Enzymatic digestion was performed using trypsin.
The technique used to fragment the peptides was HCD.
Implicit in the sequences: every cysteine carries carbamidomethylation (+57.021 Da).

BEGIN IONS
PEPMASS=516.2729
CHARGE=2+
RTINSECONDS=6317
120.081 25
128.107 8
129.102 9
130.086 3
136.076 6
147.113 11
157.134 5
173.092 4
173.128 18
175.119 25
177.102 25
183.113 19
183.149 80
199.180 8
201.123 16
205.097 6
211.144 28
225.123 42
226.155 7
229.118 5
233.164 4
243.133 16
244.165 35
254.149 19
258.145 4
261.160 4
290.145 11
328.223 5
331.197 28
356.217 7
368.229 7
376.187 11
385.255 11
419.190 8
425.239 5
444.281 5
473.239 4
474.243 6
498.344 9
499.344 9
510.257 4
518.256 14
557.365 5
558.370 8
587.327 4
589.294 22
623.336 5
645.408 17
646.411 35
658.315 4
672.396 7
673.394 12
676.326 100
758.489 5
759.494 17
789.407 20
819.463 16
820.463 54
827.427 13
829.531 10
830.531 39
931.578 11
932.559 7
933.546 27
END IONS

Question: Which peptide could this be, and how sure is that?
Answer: (ac)-SLISAVEDR (99%)

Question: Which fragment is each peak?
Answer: 175.119 y1, 225.123 b2-18, 243.133 b2, 258.145 int. SAV, 290.145 y2, 328.223 a3, 356.217 b3, 419.190 y3, 425.239 b4-18, 518.256 y4, 589.294 y5, 658.315 y6-18, 676.326 y6, 789.407 y7

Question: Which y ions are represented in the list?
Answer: y1, y2, y3, y4, y5, y6 and y7.